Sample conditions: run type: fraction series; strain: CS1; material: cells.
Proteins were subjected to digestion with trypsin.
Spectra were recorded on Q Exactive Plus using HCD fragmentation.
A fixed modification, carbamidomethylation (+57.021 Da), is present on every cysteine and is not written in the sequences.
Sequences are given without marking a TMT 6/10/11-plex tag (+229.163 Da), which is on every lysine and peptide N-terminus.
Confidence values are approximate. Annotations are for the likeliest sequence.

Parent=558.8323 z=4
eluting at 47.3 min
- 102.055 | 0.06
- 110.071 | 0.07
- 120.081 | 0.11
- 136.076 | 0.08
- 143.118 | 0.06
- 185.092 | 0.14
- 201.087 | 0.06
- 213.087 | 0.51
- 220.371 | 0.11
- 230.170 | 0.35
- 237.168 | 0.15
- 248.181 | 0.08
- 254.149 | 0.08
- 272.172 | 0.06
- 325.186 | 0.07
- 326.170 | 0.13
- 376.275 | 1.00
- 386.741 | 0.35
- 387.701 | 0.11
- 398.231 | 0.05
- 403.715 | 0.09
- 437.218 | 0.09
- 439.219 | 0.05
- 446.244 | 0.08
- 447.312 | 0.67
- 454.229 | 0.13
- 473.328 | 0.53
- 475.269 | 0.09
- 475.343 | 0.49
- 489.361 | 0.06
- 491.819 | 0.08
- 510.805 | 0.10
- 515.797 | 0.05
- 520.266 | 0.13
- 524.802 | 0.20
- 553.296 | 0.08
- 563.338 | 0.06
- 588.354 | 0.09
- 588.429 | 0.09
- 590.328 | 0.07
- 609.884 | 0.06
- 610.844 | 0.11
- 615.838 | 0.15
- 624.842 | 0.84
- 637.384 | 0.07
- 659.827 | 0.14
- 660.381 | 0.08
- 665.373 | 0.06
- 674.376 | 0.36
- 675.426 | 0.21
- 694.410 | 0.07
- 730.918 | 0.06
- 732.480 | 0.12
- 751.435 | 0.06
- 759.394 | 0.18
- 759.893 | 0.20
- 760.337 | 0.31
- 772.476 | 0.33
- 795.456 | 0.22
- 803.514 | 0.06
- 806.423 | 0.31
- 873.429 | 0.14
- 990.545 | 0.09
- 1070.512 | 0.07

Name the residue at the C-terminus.
Lysine, symbol K.

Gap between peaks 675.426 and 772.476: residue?
The residue mass of proline (P) is 97.053, which matches the gap of 97.050.

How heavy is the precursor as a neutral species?
The m/z less the proton mass (1.00728), all multiplied by 4, is 2231.300 Da.

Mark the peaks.
y1 +K (376.28), y2 +A (447.31), y4 +DI (675.43), y5 +P (772.48), y5 2+ (386.74), b4 (694.41), b5 +T (795.46), b5 2+ (398.23), b7 2+ +PG (475.27), b8 2+ +V (524.80), b10 2+ +AE (624.84), b11 2+ +V (674.38), b12 2+ +L (730.92), b8-H2O 2+ (515.80), b10-H2O 2+ (615.84), b11-H2O 2+ (665.37), internal PD-CO (185.09), internal AE (201.09), internal PD (213.09), internal PGV (254.15), internal PGVA (325.19), internal LPD (326.17), internal PGVAE (454.23), internal PGVAEV (553.30), imm E (102.06), imm H (110.07), intact tag (230.17)

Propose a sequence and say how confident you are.
VLDHTPGVAEVLPDIAK
ID confidence: 99%

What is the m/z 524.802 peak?
The peak at m/z 524.802 belongs to b8 2+, i.e. the first 8 residues (VLDHTPGV), charge 2+.

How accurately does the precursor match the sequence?
Calculated m/z: 558.8306; error: +3.1 ppm.